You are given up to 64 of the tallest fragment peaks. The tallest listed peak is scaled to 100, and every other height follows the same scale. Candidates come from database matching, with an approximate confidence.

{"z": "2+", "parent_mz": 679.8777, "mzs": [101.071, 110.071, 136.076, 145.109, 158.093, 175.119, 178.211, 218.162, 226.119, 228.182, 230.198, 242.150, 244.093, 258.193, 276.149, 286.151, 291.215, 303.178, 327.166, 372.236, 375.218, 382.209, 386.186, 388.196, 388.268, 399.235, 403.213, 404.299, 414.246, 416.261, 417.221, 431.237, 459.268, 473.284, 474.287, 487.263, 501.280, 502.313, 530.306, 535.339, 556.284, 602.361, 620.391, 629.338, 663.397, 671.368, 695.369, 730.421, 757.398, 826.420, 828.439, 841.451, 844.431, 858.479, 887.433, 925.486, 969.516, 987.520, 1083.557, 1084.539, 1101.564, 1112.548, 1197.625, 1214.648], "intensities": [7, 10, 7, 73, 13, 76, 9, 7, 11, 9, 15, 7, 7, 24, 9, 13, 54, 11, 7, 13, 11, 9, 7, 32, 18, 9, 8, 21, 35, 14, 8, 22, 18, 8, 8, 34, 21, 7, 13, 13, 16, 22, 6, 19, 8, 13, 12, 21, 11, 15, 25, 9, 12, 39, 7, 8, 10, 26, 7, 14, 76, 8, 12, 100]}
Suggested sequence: [+144.1021]-LNEQQSVLQR (confidence 99%)
Modifications: an iTRAQ 4-plex tag on the N-terminus
Elemental formula: C54[13C]3H99N18[15N]O19
Calculated monoisotopic mass: 1357.7436 Da
Error: -2.0 ppm
Bond coverage: 9 of 9
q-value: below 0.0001
Source protein: Structural maintenance of chromosomes protein 1A (Smc1a, Q9CU62)
Position in protein: 1010-1019
Organism: Mus musculus
Residues the ladder does not order: none
Annotated peaks:
* 101.071 = imm(Q)
* 145.109 = intact tag
* 158.093 = y1-NH3
* 175.119 = y1
* 230.198 = a1
* 242.150 = LQ internal
* 244.093 = NE internal
* 258.193 = b1
* 286.151 = y2-NH3
* 303.178 = y2
* 372.236 = b2
* 399.235 = y3-NH3
* 416.261 = y3
* 473.284 = a3
* 501.280 = b3
* 602.361 = y5
* 629.338 = b4
* 671.368 = prec-NH3^2+
* 730.421 = y6
* 757.398 = b5
* 826.420 = b6-H2O
* 841.451 = y7-NH3
* 844.431 = b6
* 858.479 = y7
* 925.486 = b7-H2O
* 969.516 = y8-H2O
* 987.520 = y8
* 1083.557 = y9-H2O
* 1084.539 = y9-NH3
* 1101.564 = y9

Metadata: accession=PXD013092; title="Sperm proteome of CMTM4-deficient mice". The analysed material came from Mus musculus. Sample conditions: material: sperm; itraq mix: Cmtm4 knockout and wild type. Enzymatic digestion was performed using trypsin. Which instrument? Q Exactive.